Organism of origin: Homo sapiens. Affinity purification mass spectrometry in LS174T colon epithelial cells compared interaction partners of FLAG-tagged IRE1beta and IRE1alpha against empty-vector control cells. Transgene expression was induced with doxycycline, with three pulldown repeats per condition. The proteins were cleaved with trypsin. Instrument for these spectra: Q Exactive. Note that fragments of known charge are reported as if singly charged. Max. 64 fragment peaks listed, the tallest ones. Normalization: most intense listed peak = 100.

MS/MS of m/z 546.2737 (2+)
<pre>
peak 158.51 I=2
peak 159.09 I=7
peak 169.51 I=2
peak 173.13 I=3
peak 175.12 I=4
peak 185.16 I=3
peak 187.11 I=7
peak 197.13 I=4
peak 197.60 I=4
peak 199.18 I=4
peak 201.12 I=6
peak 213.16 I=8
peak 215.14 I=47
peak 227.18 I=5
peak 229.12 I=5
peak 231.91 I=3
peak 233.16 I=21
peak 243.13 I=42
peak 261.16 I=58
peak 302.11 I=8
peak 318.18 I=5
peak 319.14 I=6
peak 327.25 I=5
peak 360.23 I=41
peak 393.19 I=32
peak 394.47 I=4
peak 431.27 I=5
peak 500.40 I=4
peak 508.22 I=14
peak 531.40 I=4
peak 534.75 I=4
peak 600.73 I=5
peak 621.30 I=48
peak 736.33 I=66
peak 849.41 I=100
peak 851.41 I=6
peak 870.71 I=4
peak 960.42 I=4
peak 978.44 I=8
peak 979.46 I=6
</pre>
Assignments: 849.41 (y7) | 736.33 (y6) | 621.30 (y5) | 215.14 (a2) | 243.13 (b2) | 393.19 (y3) | 508.22 (y4) | 201.12 (internal ID-CO) | 229.12 (internal ID) | 175.12 (y1)
Proposed peptide: LEIDLDSMR
Assignment confidence: 99%
Mods: none | Matched intensity: 59% | Cleavages seen: 6 of 8 | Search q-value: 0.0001 | From protein: Keratin, type I cytoskeletal 18 (KRT18, P05783) | Location: 306-314 | Species: Homo sapiens | Observed mass: 1090.533 Da